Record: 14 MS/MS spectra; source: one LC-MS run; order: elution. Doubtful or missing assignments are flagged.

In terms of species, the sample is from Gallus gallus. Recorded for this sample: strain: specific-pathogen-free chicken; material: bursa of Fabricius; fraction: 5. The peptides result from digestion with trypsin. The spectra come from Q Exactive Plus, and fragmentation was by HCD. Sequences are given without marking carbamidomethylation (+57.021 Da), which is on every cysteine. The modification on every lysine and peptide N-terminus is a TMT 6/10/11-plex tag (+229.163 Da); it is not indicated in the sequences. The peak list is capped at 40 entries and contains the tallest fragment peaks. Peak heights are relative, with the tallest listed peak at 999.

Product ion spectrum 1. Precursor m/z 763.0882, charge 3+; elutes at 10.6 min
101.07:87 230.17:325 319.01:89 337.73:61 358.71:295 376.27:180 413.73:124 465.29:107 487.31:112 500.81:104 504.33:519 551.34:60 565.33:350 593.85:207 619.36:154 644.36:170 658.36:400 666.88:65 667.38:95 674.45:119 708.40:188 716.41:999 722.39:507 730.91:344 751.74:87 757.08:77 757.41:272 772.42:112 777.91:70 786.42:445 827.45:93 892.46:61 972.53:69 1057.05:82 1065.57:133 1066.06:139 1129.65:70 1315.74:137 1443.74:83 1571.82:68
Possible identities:
1. SKPASAEGEQQPDQK, 0.99
Calculated mass: 2286.2424 Da
Matched intensity: 76%
Order not fixed by the main ion series: S1-K2, P3-S5
Peak annotations:
101.07 87 imm Q
230.17 325 intact tag
319.01 89 ?
337.73 61 b2^2
358.71 295 y4^2
376.27 180 y1
413.73 124 y5-H2O^2
465.29 107 b5^2
487.31 112 y2-NH3
500.81 104 b6^2
504.33 519 y2
551.34 60 ?
565.33 350 b7^2
593.85 207 b8^2
619.36 154 y3
644.36 170 ?
658.36 400 b9^2
666.88 65 ?
667.38 95 ?
674.45 119 b2
708.40 188 ?
716.41 999 y4
722.39 507 b10^2
730.91 344 ?
751.74 87 ?
757.08 77 precursor-H2O^3
757.41 272 precursor-NH3^3
772.42 112 ?
777.91 70 b11-NH3^2
786.42 445 b11^2
827.45 93 y5-NH3
892.46 61 b13^2
972.53 69 y6
1057.05 82 ?
1065.57 133 ?
1066.06 139 ?
1129.65 70 b7
1315.74 137 ?
1443.74 83 ?
1571.82 68 ?

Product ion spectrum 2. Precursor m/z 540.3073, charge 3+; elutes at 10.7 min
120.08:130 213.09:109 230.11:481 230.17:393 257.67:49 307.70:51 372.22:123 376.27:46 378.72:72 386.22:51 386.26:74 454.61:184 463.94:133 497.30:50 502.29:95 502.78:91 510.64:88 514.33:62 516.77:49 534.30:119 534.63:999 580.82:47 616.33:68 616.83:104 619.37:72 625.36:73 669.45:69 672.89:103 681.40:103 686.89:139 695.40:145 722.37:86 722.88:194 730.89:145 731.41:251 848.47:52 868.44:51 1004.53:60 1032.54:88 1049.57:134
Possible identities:
1. RQQEGGFKPN, 0.55
Peak annotations:
120.08 130 imm F
213.09 109 y2-NH3
230.11 481 y2
230.17 393 intact tag
257.67 49 b2^2
307.70 51 ?
372.22 123 ?
376.27 46 ?
378.72 72 ?
386.22 51 b4^2
386.26 74 b1
454.61 184 ?
463.94 133 ?
497.30 50 b2-NH3
502.29 95 ?
502.78 91 ?
510.64 88 ?
514.33 62 b2
516.77 49 b7^2
534.30 119 precursor-H2O^3
534.63 999 precursor-NH3^3
580.82 47 ?
616.33 68 ?
616.83 104 ?
619.37 72 int. GGFK
625.36 73 b3-NH3
669.45 69 ?
672.89 103 ?
681.40 103 ?
686.89 139 b8-NH3^2
695.40 145 b8^2
722.37 86 ?
722.88 194 ?
730.89 145 ?
731.41 251 ?
848.47 52 y6
868.44 51 b6-NH3
1004.53 60 a7
1032.54 88 b7
1049.57 134 ?

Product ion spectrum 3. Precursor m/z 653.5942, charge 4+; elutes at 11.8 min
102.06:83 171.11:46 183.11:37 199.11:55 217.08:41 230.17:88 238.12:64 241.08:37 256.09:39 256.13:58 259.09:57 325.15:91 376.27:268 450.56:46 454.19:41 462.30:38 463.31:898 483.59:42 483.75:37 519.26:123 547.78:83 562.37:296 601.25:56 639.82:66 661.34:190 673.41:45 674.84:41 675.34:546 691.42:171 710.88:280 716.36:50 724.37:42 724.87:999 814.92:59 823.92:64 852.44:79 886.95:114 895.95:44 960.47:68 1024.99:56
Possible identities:
1. SSDGRPHQPSAVPTGSEEVSK with an M+1 precursor, 0.99
Calculated mass: 2609.3451 Da
Matched intensity: 86%
Order not fixed by the main ion series: S1-D3, G4-H7, P9-S10, P13-T14
Peak annotations:
102.06 83 imm E
171.11 46 int. AV
183.11 37 ?
199.11 55 int. PT
217.08 41 int. SE
230.17 88 intact tag
238.12 64 int. PSA-H2O
241.08 37 int. EE-H2O
256.09 39 ?
256.13 58 int. PSA
259.09 57 int. EE
325.15 91 ?
376.27 268 y1
450.56 46 b11^3
454.19 41 ?
462.30 38 ?
463.31 898 y2
483.59 42 b12^3
483.75 37 b7^2
519.26 123 b3
547.78 83 b8^2
562.37 296 y3
601.25 56 int. PTGSEE
639.82 66 b10^2
661.34 190 ?
673.41 45 y4-H2O
674.84 41 ?
675.34 546 b11^2
691.42 171 y4
710.88 280 ?
716.36 50 b12-NH3^2
724.37 42 ?
724.87 999 b12^2
814.92 59 b14-H2O^2
823.92 64 b14^2
852.44 79 b15^2
886.95 114 b16-H2O^2
895.95 44 b16^2
960.47 68 b17^2
1024.99 56 b18^2

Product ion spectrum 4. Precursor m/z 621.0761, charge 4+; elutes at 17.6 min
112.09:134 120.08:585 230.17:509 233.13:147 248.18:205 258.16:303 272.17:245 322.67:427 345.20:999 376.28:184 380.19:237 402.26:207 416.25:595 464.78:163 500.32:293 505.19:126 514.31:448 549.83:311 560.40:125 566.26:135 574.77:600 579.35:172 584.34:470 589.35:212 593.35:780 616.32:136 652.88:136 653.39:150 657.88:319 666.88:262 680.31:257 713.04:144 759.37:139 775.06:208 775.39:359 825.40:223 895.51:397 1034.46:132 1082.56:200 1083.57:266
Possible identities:
1. DKEPVASFPYEDESRPR with an M+1 precursor, 0.99
Calculated mass: 2479.2749 Da
Matched intensity: 69%
Order not fixed by the main ion series: K2-E3, P9-E11, S14-R15, P16-R17
Peak annotations:
112.09 134 imm R-NH3
120.08 585 imm F
230.17 509 intact tag
233.13 147 ?
248.18 205 ?
258.16 303 y4^2
272.17 245 y2
322.67 427 y5^2
345.20 999 b1
376.28 184 ?
380.19 237 y6^2
402.26 207 ?
416.25 595 b3^2
464.78 163 b4^2
500.32 293 ?
505.19 126 int. PYED
514.31 448 b5^2
549.83 311 b6^2
560.40 125 ?
566.26 135 y9-NH3^2
574.77 600 y9^2
579.35 172 ?
584.34 470 b7-H2O^2
589.35 212 ?
593.35 780 b7^2
616.32 136 precursor-H2O^4
652.88 136 ?
653.39 150 ?
657.88 319 b8-H2O^2
666.88 262 b8^2
680.31 257 ?
713.04 144 ?
759.37 139 y6
775.06 208 ?
775.39 359 ?
825.40 223 y14^2
895.51 397 ?
1034.46 132 y8-NH3
1082.56 200 ?
1083.57 266 ?

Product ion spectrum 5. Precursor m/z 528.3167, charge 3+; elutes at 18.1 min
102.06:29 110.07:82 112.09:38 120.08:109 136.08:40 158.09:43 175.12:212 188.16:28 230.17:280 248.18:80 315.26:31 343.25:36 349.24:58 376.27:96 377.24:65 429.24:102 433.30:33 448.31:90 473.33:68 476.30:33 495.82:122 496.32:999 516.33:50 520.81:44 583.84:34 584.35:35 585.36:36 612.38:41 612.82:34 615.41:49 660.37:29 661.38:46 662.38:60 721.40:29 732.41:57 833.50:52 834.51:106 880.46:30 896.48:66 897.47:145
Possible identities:
1. VRQEDIPVLQR with an M+1 precursor, 0.55
2. LRADGTAPRQLR, 0.10
The fragments do not clearly separate these candidates.
Peak annotations (top candidate):
102.06 29 imm E
110.07 82 ?
112.09 38 imm R-NH3
120.08 109 ?
136.08 40 ?
158.09 43 y1-NH3
175.12 212 y1
188.16 28 ?
230.17 280 intact tag
248.18 80 ?
315.26 31 ?
343.25 36 ?
349.24 58 ?
376.27 96 ?
377.24 65 ?
429.24 102 b5^2
433.30 33 ?
448.31 90 ?
473.33 68 ?
476.30 33 ?
495.82 122 ?
496.32 999 ?
516.33 50 ?
520.81 44 ?
583.84 34 b8^2
584.35 35 ?
585.36 36 ?
612.38 41 y5
612.82 34 ?
615.41 49 ?
660.37 29 ?
661.38 46 ?
662.38 60 ?
721.40 29 ?
732.41 57 ?
833.50 52 ?
834.51 106 ?
880.46 30 ?
896.48 66 ?
897.47 145 ?

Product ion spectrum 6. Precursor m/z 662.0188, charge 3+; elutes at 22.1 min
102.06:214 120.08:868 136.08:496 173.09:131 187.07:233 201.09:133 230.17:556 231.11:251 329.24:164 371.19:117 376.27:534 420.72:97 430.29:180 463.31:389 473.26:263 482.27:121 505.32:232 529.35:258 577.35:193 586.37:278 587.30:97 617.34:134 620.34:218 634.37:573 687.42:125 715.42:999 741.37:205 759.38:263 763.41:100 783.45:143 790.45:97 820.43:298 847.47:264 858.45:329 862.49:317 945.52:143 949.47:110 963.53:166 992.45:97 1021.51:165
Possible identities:
1. VTVGEFTAEGEGNSK with an M+1 precursor, 0.99
Calculated mass: 1982.0362 Da
Matched intensity: 67%
Order not fixed by the main ion series: none
Peak annotations:
102.06 214 imm E
120.08 868 imm F
136.08 496 ?
173.09 131 int. TA
187.07 233 int. GE
201.09 133 int. AE
230.17 556 intact tag
231.11 251 ?
329.24 164 b1
371.19 117 ?
376.27 534 y1
420.72 97 ?
430.29 180 b2
463.31 389 y2
473.26 263 ?
482.27 121 ?
505.32 232 ?
529.35 258 b3
577.35 193 y3
586.37 278 b4
587.30 97 ?
617.34 134 y4-NH3
620.34 218 ?
634.37 573 y4
687.42 125 a5
715.42 999 b5
741.37 205 ?
759.38 263 ?
763.41 100 y5
783.45 143 ?
790.45 97 ?
820.43 298 y6
847.47 264 ?
858.45 329 ?
862.49 317 b6
945.52 143 b7-H2O
949.47 110 y7
963.53 166 b7
992.45 97 ?
1021.51 165 ?

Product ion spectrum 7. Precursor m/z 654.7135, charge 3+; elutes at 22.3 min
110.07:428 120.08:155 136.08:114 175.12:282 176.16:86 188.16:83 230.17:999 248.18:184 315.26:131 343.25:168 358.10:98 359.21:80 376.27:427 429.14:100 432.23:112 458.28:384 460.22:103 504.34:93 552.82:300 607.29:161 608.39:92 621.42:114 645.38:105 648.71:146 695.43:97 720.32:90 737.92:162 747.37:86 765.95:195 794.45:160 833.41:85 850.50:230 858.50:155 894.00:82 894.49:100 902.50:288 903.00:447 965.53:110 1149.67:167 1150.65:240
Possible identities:
1. SN[+0.9840]SVEKPVSSLLSR, 0.60
Peak annotations:
110.07 428 ?
120.08 155 ?
136.08 114 ?
175.12 282 y1
176.16 86 ?
188.16 83 ?
230.17 999 intact tag
248.18 184 ?
315.26 131 ?
343.25 168 ?
358.10 98 ?
359.21 80 ?
376.27 427 ?
429.14 100 ?
432.23 112 b2
458.28 384 ?
460.22 103 ?
504.34 93 ?
552.82 300 b6^2
607.29 161 ?
608.39 92 y9^2
621.42 114 ?
645.38 105 ?
648.71 146 precursor-H2O^3
695.43 97 ?
720.32 90 ?
737.92 162 b10^2
747.37 86 b5
765.95 195 y12^2
794.45 160 b11^2
833.41 85 ?
850.50 230 ?
858.50 155 y8
894.00 82 ?
894.49 100 b13^2
902.50 288 ?
903.00 447 ?
965.53 110 ?
1149.67 167 ?
1150.65 240 ?

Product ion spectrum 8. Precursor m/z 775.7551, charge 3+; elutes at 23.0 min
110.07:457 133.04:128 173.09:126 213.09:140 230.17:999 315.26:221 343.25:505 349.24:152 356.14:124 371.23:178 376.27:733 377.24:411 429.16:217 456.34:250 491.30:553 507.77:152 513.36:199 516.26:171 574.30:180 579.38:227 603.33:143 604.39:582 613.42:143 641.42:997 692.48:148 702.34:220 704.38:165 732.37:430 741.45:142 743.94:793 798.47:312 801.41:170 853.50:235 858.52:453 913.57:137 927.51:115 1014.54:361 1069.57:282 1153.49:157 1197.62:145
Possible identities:
1. LIGQPDTDQLSEGHLDK with an M+1 precursor, 0.99
Calculated mass: 2323.2425 Da
Matched intensity: 65%
Order not fixed by the main ion series: P5-D6, T7-D8
Peak annotations:
110.07 457 imm H
133.04 128 ?
173.09 126 ?
213.09 140 int. PD
230.17 999 intact tag
315.26 221 a1
343.25 505 b1
349.24 152 ?
356.14 124 ?
371.23 178 y4^2
376.27 733 y1
377.24 411 ?
429.16 217 int. PDTD
456.34 250 b2
491.30 553 y2
507.77 152 y7^2
513.36 199 b3
516.26 171 ?
574.30 180 ?
579.38 227 ?
603.33 143 ?
604.39 582 y3
613.42 143 a4
641.42 997 b4
692.48 148 ?
702.34 220 ?
704.38 165 ?
732.37 430 ?
741.45 142 y4
743.94 793 ?
798.47 312 y5
801.41 170 ?
853.50 235 b6
858.52 453 ?
913.57 137 ?
927.51 115 y6
1014.54 361 y7
1069.57 282 b8
1153.49 157 ?
1197.62 145 b9

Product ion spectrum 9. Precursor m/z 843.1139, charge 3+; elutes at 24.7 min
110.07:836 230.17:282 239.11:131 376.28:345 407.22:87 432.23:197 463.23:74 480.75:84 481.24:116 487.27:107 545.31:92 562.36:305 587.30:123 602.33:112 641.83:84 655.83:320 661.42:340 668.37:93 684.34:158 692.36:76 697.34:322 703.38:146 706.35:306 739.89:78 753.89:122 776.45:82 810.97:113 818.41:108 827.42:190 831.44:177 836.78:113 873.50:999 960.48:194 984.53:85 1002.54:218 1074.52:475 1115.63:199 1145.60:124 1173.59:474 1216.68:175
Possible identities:
1. SDLGTQENVHTLEPDVWK with an M+1 precursor, 0.99
Calculated mass: 2525.3168 Da
Matched intensity: 89%
Order not fixed by the main ion series: S1-D2
Peak annotations:
110.07 836 imm H
230.17 282 intact tag
239.11 131 int. HT
376.28 345 y1
407.22 87 ?
432.23 197 b2
463.23 74 ?
480.75 84 ?
481.24 116 int. HTLE
487.27 107 ?
545.31 92 b3
562.36 305 y2
587.30 123 ?
602.33 112 b4
641.83 84 ?
655.83 320 b10^2
661.42 340 y3
668.37 93 y9-H2O^2
684.34 158 ?
692.36 76 ?
697.34 322 b11-H2O^2
703.38 146 b5
706.35 306 b11^2
739.89 78 ?
753.89 122 b12-H2O^2
776.45 82 y4
810.97 113 ?
818.41 108 b13-H2O^2
827.42 190 b13^2
831.44 177 b6
836.78 113 precursor-H2O^3
873.50 999 y5
960.48 194 b7
984.53 85 y6-H2O
1002.54 218 y6
1074.52 475 b8
1115.63 199 y7
1145.60 124 a9
1173.59 474 b9
1216.68 175 y8

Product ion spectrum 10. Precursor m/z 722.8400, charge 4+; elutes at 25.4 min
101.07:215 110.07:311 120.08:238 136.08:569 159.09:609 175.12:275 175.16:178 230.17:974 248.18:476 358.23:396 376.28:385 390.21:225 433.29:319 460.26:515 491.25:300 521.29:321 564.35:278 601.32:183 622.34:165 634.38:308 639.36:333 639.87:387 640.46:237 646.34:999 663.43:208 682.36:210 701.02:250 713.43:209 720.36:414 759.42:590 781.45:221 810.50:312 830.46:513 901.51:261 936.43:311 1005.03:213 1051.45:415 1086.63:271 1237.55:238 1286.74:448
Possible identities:
1. TEWIAANTDQQYWDSETQTSQR with an M+1 precursor, 0.99
Calculated mass: 2886.3259 Da
Matched intensity: 52%
Order not fixed by the main ion series: T1-E2, N7-Y12, S15-E16, T17-Q18, S20-Q21
Peak annotations:
101.07 215 imm Q
110.07 311 ?
120.08 238 ?
136.08 569 imm Y
159.09 609 imm W
175.12 275 y1
175.16 178 ?
230.17 974 intact tag
248.18 476 ?
358.23 396 ?
376.28 385 ?
390.21 225 y3
433.29 319 ?
460.26 515 b2
491.25 300 y4
521.29 321 ?
564.35 278 ?
601.32 183 ?
622.34 165 ?
634.38 308 ?
639.36 333 ?
639.87 387 ?
640.46 237 ?
646.34 999 b3
663.43 208 ?
682.36 210 ?
701.02 250 ?
713.43 209 ?
720.36 414 y6
759.42 590 b4
781.45 221 ?
810.50 312 ?
830.46 513 b5
901.51 261 b6
936.43 311 y8
1005.03 213 ?
1051.45 415 y9
1086.63 271 ?
1237.55 238 y10
1286.74 448 ?

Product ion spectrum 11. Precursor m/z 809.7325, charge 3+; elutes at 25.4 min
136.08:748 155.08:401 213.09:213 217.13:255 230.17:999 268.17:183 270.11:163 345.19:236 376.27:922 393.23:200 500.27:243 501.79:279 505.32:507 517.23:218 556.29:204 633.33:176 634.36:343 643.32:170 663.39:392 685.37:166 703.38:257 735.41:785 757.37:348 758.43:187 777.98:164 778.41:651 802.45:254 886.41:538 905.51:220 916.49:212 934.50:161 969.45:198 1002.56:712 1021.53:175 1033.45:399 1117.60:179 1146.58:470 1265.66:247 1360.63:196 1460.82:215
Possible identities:
1. YYSNEM[+15.9949]YLDPGLTEEK with an M+1 precursor, 0.99
Calculated mass: 2425.1765 Da
Matched intensity: 66%
Order not fixed by the main ion series: Y7-L8, G11-L12
Peak annotations:
136.08 748 imm Y
155.08 401 int. PG
213.09 213 int. DP
217.13 255 ?
230.17 999 intact tag
268.17 183 int. PGL
270.11 163 int. DPG
345.19 236 ?
376.27 922 y1
393.23 200 b1
500.27 243 ?
501.79 279 y7^2
505.32 507 y2
517.23 218 ?
556.29 204 b2
633.33 176 ?
634.36 343 y3
643.32 170 b3
663.39 392 ?
685.37 166 ?
703.38 257 ?
735.41 785 y4
757.37 348 b4
758.43 187 ?
777.98 164 ?
778.41 651 ?
802.45 254 ?
886.41 538 b5
905.51 220 y6
916.49 212 ?
934.50 161 ?
969.45 198 b6-CH4SO
1002.56 712 y7
1021.53 175 ?
1033.45 399 b6
1117.60 179 y8
1146.58 470 ?
1265.66 247 ?
1360.63 196 b9-CH4SO
1460.82 215 ?

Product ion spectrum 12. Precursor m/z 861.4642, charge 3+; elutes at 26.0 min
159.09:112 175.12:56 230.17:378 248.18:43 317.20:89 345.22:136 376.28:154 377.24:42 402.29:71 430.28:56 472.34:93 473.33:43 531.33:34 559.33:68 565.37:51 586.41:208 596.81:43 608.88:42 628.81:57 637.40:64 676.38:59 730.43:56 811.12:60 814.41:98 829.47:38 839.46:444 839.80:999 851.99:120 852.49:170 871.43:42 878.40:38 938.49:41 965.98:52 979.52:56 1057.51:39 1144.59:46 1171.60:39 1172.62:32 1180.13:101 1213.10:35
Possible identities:
1. SIEM[+15.9949]GDGWWGSGEKPLK with an M+2 precursor, 0.99
Calculated mass: 2579.3662 Da
Matched intensity: 77%
Order not fixed by the main ion series: M4-D6, G7-W8, G12-E13, P15-L16
Peak annotations:
159.09 112 imm W
175.12 56 ?
230.17 378 intact tag
248.18 43 ?
317.20 89 b1
345.22 136 ?
376.28 154 y1
377.24 42 ?
402.29 71 a2
430.28 56 b2
472.34 93 y4^2
473.33 43 ?
531.33 34 a3
559.33 68 b3
565.37 51 y6^2
586.41 208 y3
596.81 43 ?
608.88 42 y7^2
628.81 57 ?
637.40 64 y8^2
676.38 59 ?
730.43 56 y9^2
811.12 60 ?
814.41 98 b6-CH4SO
829.47 38 ?
839.46 444 precursor-CH4SO^3
839.80 999 precursor-CH4SO^3+i
851.99 120 y11^2
852.49 170 y11^2+i
871.43 42 ?
878.40 38 b6
938.49 41 ?
965.98 52 ?
979.52 56 ?
1057.51 39 b8-CH4SO
1144.59 46 ?
1171.60 39 ?
1172.62 32 ?
1180.13 101 ?
1213.10 35 ?

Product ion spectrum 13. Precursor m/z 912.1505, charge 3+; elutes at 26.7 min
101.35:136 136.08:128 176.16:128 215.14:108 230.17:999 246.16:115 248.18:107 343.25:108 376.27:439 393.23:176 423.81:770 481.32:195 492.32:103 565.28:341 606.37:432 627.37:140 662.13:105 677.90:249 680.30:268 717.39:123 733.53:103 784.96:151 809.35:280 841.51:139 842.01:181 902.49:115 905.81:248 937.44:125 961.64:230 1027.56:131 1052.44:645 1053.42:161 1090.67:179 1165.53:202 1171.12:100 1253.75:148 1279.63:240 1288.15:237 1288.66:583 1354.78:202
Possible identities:
1. YGDDEQDITLTYEDLKK with an M+1 precursor, 0.99
Calculated mass: 2732.4365 Da
Matched intensity: 71%
Order not fixed by the main ion series: G2-D3, Q6-D7, T9-L10
Peak annotations:
101.35 136 ?
136.08 128 imm Y
176.16 128 ?
215.14 108 int. IT
230.17 999 intact tag
246.16 115 ?
248.18 107 ?
343.25 108 ?
376.27 439 y1
393.23 176 b1
423.81 770 y3^2
481.32 195 y4^2
492.32 103 ?
565.28 341 b3
606.37 432 ?
627.37 140 y6^2
662.13 105 ?
677.90 249 y7^2
680.30 268 b4
717.39 123 ?
733.53 103 y2
784.96 151 y9^2
809.35 280 b5
841.51 139 y10^2
842.01 181 y10^2+i
902.49 115 ?
905.81 248 precursor-H2O^3
937.44 125 ?
961.64 230 y4
1027.56 131 y13^2
1052.44 645 b7
1053.42 161 ?
1090.67 179 y5
1165.53 202 b8
1171.12 100 y16^2
1253.75 148 y6
1279.63 240 ?
1288.15 237 ?
1288.66 583 ?
1354.78 202 y7

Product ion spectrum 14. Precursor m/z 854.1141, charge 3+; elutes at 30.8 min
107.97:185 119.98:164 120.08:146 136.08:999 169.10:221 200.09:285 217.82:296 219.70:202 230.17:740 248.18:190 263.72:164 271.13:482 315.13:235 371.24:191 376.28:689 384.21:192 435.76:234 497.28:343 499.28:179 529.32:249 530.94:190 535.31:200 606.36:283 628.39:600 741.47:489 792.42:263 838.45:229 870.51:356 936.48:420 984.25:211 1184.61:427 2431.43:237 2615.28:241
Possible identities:
1. VAEVIEQADYLYGSGETEK with an M+1 precursor, 0.90
Calculated mass: 2558.3158 Da
Matched intensity: 51%
Order not fixed by the main ion series: V1-E3, Q7-Y12, G13-S14, G15-E16, T17-E18
Peak annotations:
107.97 185 ?
119.98 164 ?
120.08 146 ?
136.08 999 imm Y
169.10 221 ?
200.09 285 ?
217.82 296 ?
219.70 202 ?
230.17 740 intact tag
248.18 190 ?
263.72 164 ?
271.13 482 ?
315.13 235 int. QAD
371.24 191 ?
376.28 689 y1
384.21 192 ?
435.76 234 ?
497.28 343 ?
499.28 179 ?
529.32 249 b3
530.94 190 ?
535.31 200 ?
606.36 283 y3
628.39 600 b4
741.47 489 b5
792.42 263 y5
838.45 229 ?
870.51 356 b6
936.48 420 y7
984.25 211 ?
1184.61 427 ?
2431.43 237 ?
2615.28 241 ?